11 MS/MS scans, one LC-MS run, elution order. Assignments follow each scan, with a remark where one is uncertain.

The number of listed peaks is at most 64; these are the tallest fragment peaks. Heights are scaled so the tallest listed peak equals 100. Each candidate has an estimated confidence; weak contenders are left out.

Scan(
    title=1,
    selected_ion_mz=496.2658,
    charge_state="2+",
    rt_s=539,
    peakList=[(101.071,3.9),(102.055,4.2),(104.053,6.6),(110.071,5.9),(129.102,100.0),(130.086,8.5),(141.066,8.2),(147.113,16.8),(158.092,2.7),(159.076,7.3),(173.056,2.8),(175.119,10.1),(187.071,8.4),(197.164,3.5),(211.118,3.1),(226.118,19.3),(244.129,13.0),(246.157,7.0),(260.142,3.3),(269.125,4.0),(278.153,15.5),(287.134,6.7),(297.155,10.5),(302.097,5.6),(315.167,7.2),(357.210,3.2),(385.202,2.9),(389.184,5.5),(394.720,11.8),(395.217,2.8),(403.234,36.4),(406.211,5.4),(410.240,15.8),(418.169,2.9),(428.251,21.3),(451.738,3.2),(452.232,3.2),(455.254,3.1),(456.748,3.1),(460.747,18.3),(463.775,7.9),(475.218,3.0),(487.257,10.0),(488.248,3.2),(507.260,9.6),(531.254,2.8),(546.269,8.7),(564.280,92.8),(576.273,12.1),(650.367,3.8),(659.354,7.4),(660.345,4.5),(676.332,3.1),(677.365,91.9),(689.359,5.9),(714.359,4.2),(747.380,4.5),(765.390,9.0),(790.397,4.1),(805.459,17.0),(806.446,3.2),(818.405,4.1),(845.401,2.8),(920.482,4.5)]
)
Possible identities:
1. ADKLGTQMK (very strong)
Theoretical neutral mass: 990.5168 Da; Bonds covered: 8 of 8; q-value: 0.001; Specificity: one end was not made by the enzyme
Peaks accounted for:
101.071,imm Q
104.053,imm M
129.102,y1-H2O
130.086,y1-NH3
147.113,y1
159.076,a2
187.071,b2
244.129,DK internal
260.142,y2-H2O
269.125,GTQ-H2O internal
278.153,y2
287.134,GTQ internal
297.155,b3-H2O
315.167,b3
389.184,y3-NH3
394.720,y7-NH3(2+)
403.234,y7(2+)
406.211,y3
410.240,b4-H2O
428.251,b4
451.738,y8-H2O(2+)
452.232,y8-NH3(2+)
460.747,y8(2+)
487.257,p-H2O(2+)
507.260,y4
546.269,y5-H2O
564.280,y5
659.354,y6-H2O
677.365,y6
805.459,y7
920.482,y8

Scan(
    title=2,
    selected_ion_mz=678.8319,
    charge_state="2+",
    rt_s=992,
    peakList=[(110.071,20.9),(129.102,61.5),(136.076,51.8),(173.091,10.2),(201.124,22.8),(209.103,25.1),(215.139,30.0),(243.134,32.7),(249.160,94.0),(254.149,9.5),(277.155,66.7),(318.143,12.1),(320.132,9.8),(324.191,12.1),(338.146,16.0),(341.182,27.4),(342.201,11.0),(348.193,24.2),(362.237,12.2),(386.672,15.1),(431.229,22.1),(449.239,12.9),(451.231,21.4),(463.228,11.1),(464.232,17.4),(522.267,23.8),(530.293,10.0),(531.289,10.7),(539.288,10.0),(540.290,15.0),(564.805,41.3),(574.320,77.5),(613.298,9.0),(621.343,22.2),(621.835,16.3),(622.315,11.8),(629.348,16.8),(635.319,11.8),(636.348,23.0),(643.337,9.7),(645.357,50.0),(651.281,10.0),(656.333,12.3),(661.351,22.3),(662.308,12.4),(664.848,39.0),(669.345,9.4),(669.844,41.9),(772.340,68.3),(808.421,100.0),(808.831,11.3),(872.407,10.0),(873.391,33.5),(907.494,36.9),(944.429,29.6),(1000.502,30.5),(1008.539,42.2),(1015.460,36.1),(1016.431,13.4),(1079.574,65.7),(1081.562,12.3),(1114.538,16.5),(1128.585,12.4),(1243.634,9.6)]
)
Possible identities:
1. EIVAATPC[Propionamide]GPDGR (moderate)
Peaks accounted for:
215.139,a2
243.134,b2
324.191,b3-H2O
338.146,y6(2+)
342.201,b3
386.672,y7(2+)
772.340,y7
873.391,y8
944.429,y9
1015.460,y10
1114.538,y11

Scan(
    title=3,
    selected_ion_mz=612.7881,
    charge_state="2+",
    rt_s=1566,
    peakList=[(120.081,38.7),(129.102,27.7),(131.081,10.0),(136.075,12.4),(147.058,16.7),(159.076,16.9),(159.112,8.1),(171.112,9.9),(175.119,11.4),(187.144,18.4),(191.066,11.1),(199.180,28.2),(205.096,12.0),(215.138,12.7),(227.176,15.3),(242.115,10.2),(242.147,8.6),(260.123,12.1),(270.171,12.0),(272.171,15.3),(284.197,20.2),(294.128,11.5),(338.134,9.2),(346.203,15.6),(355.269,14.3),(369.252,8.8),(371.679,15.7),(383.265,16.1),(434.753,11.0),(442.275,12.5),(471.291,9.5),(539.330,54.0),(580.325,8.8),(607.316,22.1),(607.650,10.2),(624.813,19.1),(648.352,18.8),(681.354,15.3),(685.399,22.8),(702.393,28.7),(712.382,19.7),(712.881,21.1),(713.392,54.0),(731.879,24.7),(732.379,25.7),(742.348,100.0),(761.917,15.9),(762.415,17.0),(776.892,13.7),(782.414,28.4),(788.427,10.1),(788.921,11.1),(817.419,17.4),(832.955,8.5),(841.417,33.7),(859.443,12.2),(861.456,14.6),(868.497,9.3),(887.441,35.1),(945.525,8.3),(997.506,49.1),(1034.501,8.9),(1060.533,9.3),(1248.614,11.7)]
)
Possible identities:
1. TARDLGVC[Propionamide]FGD (weak)
Peaks accounted for:
120.081,imm F
191.066,y2
338.134,y3
685.399,a7
713.392,b7
859.443,a8
887.441,b8
1034.501,b9

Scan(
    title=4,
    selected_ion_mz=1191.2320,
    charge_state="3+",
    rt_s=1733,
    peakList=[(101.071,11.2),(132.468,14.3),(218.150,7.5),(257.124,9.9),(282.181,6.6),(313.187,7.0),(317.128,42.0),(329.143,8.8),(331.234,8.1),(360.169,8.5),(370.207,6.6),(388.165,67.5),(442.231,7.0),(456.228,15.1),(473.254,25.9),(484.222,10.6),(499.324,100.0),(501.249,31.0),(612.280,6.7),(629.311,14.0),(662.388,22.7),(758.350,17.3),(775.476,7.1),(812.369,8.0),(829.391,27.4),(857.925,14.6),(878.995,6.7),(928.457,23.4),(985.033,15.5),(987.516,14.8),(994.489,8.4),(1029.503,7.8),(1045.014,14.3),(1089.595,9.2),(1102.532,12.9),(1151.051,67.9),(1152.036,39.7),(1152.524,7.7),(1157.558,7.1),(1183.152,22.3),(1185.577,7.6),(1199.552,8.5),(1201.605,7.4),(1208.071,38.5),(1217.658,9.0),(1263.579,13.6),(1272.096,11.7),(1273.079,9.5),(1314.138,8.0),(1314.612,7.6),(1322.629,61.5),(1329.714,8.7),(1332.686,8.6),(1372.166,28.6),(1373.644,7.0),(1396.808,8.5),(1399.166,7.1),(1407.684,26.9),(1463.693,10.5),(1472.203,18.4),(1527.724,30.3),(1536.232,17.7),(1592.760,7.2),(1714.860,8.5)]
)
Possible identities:
1. MGQAIQEAVTQNPDTC[Propionamide]VGSTHDQGQELYPALAK (moderate)
Peaks accounted for:
101.071,imm Q
218.150,y2
257.124,GQA internal
282.181,PAL internal
313.187,QAI internal
317.128,b3
331.234,y3
360.169,a4
388.165,b4
442.231,AIQE internal
473.254,a5
484.222,b5-NH3
499.324,y5
501.249,b5
612.280,b6-NH3
629.311,b6
662.388,y6
758.350,b7
775.476,y7
812.369,b8-NH3
829.391,b8
857.925,y16(2+)
928.457,b9
994.489,y18(2+)
1029.503,b10
1045.014,y19(2+)
1089.595,y10
1102.532,y20(2+)
1151.051,y21(2+)
1157.558,b11
1185.577,p-NH3(3+)
1199.552,y22-NH3(2+)
1208.071,y22(2+)
1217.658,y11
1263.579,y23-NH3(2+)
1272.096,y23(2+)
1322.629,y24(2+)
1332.686,y12
1372.166,y25(2+)
1399.166,y26-NH3(2+)
1407.684,y26(2+)
1463.693,y27-NH3(2+)
1472.203,y27(2+)
1527.724,y28-NH3(2+)
1536.232,y28(2+)
1592.760,y29(2+)
1714.860,y16

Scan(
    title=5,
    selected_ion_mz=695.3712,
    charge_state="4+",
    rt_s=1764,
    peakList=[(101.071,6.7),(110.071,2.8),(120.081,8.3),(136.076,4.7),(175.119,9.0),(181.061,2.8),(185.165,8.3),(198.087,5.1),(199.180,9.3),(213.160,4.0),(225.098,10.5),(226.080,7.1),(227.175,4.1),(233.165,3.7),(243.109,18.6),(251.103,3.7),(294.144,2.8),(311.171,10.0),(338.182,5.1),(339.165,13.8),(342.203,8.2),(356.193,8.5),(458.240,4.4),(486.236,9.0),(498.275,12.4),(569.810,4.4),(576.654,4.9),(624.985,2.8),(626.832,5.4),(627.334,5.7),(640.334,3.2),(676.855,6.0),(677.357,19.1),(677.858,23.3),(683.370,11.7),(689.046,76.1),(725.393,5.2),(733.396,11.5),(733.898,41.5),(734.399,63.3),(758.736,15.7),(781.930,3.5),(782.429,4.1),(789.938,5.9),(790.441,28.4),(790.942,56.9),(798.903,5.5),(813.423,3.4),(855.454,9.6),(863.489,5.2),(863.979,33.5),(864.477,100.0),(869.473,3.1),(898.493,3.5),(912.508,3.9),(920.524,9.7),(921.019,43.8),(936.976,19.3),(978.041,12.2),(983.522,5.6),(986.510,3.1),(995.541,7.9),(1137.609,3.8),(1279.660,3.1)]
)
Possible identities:
1. LLDYPTANIRPGC[Propionamide]GLQPPHGVYAVR (very weak)
Peaks accounted for:
101.071,imm Q
110.071,imm H
136.076,imm Y
175.119,y1
199.180,a2
227.175,b2
342.203,b3
498.275,y9(2+)
758.736,y21(3+)
898.493,y8
983.522,b9-H2O
995.541,y9
1137.609,y21(2+)

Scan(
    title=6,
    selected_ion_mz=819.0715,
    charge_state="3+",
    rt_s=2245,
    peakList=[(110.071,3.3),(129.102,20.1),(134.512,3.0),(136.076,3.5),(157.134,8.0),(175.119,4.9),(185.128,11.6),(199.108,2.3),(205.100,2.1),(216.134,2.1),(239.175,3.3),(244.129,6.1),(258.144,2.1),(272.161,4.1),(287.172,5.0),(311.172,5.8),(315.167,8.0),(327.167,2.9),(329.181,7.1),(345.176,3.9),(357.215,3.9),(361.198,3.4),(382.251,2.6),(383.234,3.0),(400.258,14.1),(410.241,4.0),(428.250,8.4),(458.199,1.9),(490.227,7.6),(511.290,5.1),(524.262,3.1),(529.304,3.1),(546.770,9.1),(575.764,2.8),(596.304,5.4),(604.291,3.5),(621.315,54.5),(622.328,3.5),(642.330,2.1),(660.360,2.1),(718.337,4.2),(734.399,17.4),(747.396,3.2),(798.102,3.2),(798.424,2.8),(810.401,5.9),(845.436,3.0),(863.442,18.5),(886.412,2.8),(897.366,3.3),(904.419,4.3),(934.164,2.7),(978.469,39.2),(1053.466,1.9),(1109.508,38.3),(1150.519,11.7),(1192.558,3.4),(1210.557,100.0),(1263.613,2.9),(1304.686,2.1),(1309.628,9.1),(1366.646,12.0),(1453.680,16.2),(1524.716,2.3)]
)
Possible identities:
1. TPEDAAGVTHLVLPGVGAFGDCAEK via the M+1 peak (strong)
Theoretical neutral mass: 2453.1897 Da; Bonds covered: 6 of 24; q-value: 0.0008
Peaks accounted for:
110.071,imm H
129.102,y1-H2O
199.108,b2
258.144,y2-H2O
329.181,y3-H2O
490.227,b10(2+)
546.770,b11(2+)
575.764,y12(2+)
596.304,b12(2+)
1053.466,y11
1150.519,y12
1263.613,y13
1304.686,b13

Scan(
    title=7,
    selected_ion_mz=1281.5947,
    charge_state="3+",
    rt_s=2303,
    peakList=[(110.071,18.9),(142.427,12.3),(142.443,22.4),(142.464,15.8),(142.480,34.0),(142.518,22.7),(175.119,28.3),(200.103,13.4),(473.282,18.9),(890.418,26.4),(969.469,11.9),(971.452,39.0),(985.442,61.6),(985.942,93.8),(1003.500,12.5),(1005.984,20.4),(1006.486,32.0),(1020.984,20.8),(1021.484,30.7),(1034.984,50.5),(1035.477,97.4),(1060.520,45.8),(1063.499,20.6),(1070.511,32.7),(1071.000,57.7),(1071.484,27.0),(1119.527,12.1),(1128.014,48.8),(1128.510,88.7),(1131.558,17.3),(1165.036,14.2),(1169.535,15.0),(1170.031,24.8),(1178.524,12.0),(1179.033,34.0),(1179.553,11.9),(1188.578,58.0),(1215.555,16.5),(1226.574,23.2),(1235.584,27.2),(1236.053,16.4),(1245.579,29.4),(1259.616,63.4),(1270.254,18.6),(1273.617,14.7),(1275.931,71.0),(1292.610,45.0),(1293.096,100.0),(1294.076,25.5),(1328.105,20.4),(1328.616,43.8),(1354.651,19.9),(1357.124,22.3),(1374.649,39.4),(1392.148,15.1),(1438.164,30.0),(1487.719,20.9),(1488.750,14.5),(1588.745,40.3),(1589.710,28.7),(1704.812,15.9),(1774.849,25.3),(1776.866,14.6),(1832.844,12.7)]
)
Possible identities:
1. AQGGIAAVWDRNDSFEDHVADTLDAGAGLC[Propionamide]NEQAVR (moderate)
Peaks accounted for:
110.071,imm H
175.119,y1
200.103,b2
473.282,y4
890.418,y7
969.469,b10
985.442,b18(2+)
985.942,b18(2+) isotope
1003.500,y8
1005.984,y19(2+)
1006.486,y19(2+) isotope
1034.984,b19(2+)
1035.477,b19(2+) isotope
1060.520,y9
1063.499,y20(2+)
1070.511,b20(2+)
1128.014,b21(2+)
1128.510,b21(2+) isotope
1131.558,y10
1169.535,b22-H2O(2+)
1170.031,b22-NH3(2+)
1178.524,b22(2+)
1188.578,y11
1226.574,b23-NH3(2+)
1236.053,y23-H2O(2+)
1259.616,y12
1275.931,p-NH3(3+)
1294.076,y24-NH3(2+)
1328.105,b25(2+)
1328.616,b25(2+) isotope
1354.651,b13
1374.649,y13
1392.148,b27(2+)
1487.719,y14
1588.745,b15
1774.849,y17
1832.844,b17

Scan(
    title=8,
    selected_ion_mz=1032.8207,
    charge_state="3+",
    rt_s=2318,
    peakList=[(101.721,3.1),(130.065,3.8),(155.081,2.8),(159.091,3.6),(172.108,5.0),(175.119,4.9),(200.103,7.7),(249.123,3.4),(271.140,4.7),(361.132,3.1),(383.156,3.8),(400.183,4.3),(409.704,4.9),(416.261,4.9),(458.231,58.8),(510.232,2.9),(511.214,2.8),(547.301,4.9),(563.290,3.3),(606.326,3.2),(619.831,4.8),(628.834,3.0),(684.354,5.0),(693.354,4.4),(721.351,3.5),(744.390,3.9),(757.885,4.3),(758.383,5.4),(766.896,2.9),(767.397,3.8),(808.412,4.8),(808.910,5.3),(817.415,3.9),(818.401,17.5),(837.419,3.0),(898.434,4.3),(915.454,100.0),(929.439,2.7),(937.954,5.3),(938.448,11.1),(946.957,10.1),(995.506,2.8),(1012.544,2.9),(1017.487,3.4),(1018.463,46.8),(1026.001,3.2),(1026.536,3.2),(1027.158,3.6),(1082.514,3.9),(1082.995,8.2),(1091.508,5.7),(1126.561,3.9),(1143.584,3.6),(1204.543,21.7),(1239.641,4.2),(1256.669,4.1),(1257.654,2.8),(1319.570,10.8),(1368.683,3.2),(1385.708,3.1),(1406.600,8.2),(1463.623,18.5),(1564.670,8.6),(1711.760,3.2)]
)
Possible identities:
1. QAAEQKKDLMIEFTGSDWCPPC[Propionamide]MQLR (strong)
Theoretical neutral mass: 3095.4337 Da; Bonds covered: 19 of 25; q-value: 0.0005
Peaks accounted for:
159.091,imm W
172.108,a2
175.119,y1
200.103,b2
249.123,FT internal
271.140,b3
361.132,TGSD internal
383.156,b4-NH3
400.183,b4
409.704,y6(2+)
416.261,y3
458.231,y7(2+)
510.232,b5-H2O
511.214,b5-NH3
547.301,y4
563.290,b10-H2O(2+)
619.831,b11-H2O(2+)
628.834,b11(2+)
684.354,b12-H2O(2+)
693.354,b12(2+)
721.351,y5
757.885,b13-H2O(2+)
758.383,b13-NH3(2+)
766.896,b13(2+)
767.397,b13(2+) isotope
808.412,b14-H2O(2+)
808.910,b14-NH3(2+)
817.415,b14(2+)
818.401,y6
837.419,b15-NH3(2+)
898.434,y7-NH3
915.454,y7
937.954,b17-H2O(2+)
938.448,b17-NH3(2+)
946.957,b17(2+)
1012.544,b9
1018.463,y8
1082.995,b19-NH3(2+)
1091.508,b19(2+)
1126.561,b10-NH3
1143.584,b10
1204.543,y9
1239.641,b11-NH3
1256.669,b11
1319.570,y10
1368.683,b12-NH3
1385.708,b12
1406.600,y11
1463.623,y12
1564.670,y13

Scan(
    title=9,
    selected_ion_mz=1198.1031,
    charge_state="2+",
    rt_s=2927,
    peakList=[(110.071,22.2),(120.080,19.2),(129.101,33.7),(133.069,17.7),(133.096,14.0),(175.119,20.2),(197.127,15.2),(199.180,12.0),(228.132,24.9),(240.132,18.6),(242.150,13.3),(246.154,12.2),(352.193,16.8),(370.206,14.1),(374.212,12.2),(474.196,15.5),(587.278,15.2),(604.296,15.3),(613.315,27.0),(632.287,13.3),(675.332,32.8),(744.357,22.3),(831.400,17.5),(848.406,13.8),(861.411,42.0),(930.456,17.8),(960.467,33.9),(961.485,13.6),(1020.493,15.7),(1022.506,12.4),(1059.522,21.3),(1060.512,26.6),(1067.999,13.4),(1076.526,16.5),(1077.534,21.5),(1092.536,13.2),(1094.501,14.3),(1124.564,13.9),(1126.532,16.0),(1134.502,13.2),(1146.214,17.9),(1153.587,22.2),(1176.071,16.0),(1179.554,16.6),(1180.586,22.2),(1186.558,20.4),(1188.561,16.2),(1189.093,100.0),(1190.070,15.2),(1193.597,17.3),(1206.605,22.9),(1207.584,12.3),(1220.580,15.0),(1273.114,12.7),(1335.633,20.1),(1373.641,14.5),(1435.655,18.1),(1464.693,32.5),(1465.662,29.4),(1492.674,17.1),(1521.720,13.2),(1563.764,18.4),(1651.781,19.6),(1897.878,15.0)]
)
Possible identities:
1. AAVQKDMSVEEFVVWATEGAAR via the M+1 peak (strong)
Theoretical neutral mass: 2393.1685 Da; Bonds covered: 17 of 21; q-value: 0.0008
Peaks accounted for:
120.080,imm F
175.119,y1
228.132,VQ internal
242.150,b3
246.154,y2
352.193,b4-H2O
370.206,b4
374.212,y4
587.278,y6-NH3
604.296,y6
613.315,b6
675.332,y7
744.357,b7
831.400,b8
861.411,y8
930.456,b9
960.467,y9
1059.522,b10
1067.999,y19-H2O(2+)
1126.532,y20(2+)
1188.561,b11
1189.093,p-NH3(2+)
1206.605,y11
1335.633,b12
1464.693,y13
1563.764,y14

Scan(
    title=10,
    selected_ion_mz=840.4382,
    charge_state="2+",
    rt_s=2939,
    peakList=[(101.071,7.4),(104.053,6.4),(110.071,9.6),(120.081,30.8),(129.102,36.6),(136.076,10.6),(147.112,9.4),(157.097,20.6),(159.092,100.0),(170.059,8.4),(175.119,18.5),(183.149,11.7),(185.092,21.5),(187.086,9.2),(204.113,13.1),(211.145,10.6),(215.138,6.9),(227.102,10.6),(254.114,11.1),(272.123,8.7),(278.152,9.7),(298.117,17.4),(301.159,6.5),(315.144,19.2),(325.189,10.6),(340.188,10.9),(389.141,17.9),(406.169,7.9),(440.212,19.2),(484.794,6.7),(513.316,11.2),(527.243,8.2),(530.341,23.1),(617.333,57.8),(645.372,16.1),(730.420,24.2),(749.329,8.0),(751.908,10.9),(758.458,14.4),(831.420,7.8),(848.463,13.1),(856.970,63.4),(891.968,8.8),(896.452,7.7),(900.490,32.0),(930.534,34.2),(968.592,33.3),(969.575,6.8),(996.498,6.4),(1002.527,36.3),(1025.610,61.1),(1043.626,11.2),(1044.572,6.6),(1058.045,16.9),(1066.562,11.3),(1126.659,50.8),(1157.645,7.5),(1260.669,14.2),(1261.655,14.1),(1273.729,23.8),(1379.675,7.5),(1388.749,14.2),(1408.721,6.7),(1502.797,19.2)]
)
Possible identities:
1. SPSFCNLSILPELMK via the M+1 peak (very strong)
Theoretical neutral mass: 1677.8470 Da; Bonds covered: 10 of 14; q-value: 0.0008
Peaks accounted for:
104.053,imm M
120.081,imm F
129.102,y1-H2O
147.112,y1
157.097,a2
185.092,b2
254.114,b3-H2O
272.123,b3
278.152,y2
340.188,LPE internal
513.316,y9-H2O(2+)
617.333,y5
730.420,y6
749.329,b7
831.420,p-NH3(2+)
930.534,y8
1025.610,y9-H2O
1043.626,y9
1157.645,y10
1260.669,y11

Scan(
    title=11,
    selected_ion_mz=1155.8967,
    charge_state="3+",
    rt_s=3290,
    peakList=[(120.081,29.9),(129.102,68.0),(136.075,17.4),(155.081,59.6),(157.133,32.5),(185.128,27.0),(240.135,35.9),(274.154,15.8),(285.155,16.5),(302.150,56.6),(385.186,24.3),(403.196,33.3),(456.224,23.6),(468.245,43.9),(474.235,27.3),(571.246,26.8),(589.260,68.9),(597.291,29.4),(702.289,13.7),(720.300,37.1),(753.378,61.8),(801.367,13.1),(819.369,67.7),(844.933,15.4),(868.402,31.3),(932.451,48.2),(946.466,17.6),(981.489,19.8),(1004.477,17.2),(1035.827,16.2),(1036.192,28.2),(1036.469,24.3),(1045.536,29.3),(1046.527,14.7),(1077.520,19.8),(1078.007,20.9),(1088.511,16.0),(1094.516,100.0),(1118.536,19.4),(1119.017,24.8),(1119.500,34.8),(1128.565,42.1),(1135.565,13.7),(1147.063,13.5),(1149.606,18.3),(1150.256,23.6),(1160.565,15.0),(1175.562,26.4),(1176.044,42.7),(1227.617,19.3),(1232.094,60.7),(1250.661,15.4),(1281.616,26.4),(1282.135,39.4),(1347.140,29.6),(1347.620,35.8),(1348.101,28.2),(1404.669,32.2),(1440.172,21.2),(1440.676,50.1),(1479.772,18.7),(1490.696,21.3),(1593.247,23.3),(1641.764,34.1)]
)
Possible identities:
1. IAPGFTADMVLLDDDFNTC[Propionamide]KVFIDGVEKYSA (moderate)
Peaks accounted for:
120.081,imm F
136.075,imm Y
157.133,a2
185.128,b2
302.150,PGF internal
403.196,PGFT internal
468.245,y4
474.235,PGFTA internal
589.260,PGFTAD internal
597.291,y5
753.378,y7
868.402,y8
946.466,y16(2+)
981.489,y9
1094.516,y29(3+)
1119.017,y19(2+)
1128.565,y10
1160.565,b21-H2O(2+)
1175.562,y20(2+)
1227.617,y11
1232.094,y21(2+)
1281.616,y22(2+)
1347.140,y23(2+)
1404.669,y24(2+)
1440.172,y25(2+)
1440.676,y25(2+) isotope
1490.696,y26(2+)

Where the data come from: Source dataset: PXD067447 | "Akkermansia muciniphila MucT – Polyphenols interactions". The biological source of the sample is Akkermansia muciniphila ATCC BAA-835. The sample: strain: MucT (ATCC BAA-835); material: cells; medium: basal medium; treatment: vehicle control; time: 12 h. Peptides were produced with trypsin as the protease. Precursors were fragmented using HCD; instrument: Orbitrap Exploris 480.